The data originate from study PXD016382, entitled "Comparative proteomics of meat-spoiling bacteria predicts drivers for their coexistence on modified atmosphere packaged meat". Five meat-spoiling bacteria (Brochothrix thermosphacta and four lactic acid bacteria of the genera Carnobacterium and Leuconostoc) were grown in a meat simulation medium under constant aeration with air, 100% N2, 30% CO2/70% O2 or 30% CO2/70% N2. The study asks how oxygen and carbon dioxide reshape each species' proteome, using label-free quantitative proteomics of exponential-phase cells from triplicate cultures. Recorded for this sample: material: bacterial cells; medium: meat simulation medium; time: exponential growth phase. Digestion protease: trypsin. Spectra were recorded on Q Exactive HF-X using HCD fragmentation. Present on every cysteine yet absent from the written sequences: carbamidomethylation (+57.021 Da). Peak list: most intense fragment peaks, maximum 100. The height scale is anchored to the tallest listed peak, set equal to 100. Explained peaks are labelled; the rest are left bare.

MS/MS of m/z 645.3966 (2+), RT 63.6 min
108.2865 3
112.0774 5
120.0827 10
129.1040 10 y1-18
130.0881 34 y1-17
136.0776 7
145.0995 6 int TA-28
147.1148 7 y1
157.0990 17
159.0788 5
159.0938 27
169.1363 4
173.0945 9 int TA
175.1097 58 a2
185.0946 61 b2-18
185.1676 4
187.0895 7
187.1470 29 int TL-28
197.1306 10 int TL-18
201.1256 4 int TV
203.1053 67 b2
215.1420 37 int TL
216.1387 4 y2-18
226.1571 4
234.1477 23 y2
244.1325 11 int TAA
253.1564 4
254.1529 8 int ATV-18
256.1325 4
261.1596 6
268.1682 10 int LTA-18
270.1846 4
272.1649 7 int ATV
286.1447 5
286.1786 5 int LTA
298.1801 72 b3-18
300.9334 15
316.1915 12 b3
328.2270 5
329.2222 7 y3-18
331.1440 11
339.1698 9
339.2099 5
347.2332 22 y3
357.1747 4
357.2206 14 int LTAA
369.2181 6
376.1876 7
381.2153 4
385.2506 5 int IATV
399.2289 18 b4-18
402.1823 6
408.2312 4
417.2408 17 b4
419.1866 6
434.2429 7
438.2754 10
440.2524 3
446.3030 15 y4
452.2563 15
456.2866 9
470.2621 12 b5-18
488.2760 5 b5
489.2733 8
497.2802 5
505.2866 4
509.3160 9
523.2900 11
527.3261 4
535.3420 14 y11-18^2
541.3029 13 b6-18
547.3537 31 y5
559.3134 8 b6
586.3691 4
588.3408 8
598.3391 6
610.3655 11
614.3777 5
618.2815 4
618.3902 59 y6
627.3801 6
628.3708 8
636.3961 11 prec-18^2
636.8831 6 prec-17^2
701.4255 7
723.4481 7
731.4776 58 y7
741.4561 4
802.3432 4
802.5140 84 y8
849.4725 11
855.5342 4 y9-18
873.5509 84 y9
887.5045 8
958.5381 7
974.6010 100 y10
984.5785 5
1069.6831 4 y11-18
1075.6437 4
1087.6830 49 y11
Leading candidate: TTLTAAIATVLSK, probability 99%
Mods: none | Monoisotopic mass: 1288.7602 Da | Precursor mass error: +14.3 ppm | Explained intensity: 74% | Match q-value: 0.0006 | Order taken from the database: none